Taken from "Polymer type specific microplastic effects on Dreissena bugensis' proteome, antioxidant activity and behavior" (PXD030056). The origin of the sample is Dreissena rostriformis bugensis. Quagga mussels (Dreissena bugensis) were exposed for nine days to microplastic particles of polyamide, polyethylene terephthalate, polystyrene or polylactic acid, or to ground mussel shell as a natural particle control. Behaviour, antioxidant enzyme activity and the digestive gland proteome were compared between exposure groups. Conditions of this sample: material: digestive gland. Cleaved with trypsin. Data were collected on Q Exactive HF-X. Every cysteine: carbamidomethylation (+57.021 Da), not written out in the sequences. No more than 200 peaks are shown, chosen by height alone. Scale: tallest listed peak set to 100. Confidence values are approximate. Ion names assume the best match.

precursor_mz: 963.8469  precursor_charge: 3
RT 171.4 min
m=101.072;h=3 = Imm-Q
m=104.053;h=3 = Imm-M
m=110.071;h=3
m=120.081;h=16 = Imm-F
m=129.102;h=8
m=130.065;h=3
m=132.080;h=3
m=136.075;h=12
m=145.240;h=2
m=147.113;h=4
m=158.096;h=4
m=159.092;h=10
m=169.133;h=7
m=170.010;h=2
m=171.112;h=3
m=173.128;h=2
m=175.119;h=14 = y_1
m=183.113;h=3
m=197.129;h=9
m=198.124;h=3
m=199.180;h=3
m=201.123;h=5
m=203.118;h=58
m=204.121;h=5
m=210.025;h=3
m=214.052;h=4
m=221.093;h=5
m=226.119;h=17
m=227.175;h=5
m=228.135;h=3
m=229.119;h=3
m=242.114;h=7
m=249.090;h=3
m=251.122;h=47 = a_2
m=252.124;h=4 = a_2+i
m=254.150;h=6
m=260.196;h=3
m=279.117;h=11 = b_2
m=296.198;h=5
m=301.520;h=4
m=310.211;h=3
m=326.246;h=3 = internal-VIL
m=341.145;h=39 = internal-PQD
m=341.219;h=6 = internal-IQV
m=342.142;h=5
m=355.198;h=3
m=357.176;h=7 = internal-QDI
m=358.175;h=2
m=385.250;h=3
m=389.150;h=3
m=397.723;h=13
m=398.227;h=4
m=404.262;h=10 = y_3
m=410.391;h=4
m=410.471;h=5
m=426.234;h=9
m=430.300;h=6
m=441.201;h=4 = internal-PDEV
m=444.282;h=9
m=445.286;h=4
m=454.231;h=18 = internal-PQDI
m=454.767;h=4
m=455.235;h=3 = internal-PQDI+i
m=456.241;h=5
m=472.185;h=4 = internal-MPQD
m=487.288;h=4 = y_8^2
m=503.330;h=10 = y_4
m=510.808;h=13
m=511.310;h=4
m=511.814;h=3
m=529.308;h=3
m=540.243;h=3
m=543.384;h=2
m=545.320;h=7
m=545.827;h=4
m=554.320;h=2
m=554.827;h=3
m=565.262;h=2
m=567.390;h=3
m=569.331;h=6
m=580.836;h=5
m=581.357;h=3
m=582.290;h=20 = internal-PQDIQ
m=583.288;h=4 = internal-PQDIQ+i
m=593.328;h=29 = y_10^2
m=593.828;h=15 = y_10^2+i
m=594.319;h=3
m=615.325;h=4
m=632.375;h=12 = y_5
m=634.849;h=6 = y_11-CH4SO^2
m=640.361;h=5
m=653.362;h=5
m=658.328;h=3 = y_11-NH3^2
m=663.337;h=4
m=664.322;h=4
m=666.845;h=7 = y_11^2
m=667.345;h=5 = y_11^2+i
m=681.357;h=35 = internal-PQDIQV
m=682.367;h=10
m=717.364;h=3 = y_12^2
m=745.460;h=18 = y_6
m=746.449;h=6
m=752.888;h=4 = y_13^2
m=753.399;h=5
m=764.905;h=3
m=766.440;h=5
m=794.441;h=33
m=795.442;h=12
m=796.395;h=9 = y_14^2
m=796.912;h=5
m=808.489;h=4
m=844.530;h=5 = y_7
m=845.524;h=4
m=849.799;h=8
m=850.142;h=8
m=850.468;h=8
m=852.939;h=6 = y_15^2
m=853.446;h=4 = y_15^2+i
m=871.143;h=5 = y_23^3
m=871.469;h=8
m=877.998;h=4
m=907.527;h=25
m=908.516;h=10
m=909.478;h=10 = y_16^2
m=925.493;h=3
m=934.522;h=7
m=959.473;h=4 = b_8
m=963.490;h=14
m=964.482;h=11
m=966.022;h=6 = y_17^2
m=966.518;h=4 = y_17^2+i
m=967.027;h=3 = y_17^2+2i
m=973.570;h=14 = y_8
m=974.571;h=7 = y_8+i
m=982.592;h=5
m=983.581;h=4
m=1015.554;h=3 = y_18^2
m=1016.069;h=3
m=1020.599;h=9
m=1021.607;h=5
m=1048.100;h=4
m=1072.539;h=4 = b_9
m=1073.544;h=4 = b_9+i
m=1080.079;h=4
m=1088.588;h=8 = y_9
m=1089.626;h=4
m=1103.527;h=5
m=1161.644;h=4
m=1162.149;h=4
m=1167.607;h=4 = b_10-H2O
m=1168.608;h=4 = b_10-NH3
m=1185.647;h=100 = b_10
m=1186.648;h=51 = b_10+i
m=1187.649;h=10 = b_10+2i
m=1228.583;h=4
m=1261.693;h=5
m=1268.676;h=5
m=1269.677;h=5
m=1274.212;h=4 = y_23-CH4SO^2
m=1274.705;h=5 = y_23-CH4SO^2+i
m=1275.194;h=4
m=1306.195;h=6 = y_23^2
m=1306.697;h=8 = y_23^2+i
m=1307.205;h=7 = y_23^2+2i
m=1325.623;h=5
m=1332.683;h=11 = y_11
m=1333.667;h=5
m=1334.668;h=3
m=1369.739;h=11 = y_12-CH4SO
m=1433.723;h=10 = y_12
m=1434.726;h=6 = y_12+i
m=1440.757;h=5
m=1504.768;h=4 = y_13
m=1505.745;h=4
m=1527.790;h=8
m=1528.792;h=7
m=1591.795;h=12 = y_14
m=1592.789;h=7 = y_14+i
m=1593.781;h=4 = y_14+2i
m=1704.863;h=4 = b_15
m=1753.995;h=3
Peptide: FMPQDIQVILLSATM[Oxidation]PDEVLEVTKR
Reliability: very likely
Modified residues: oxidation on M15; Molecular formula: C128H213N31O40S2; Precursor error: +5.6 ppm; Protein match: RNA helicase (DPMN_140832, A0A9D4G8B3); Measured neutral mass: 2888.519 Da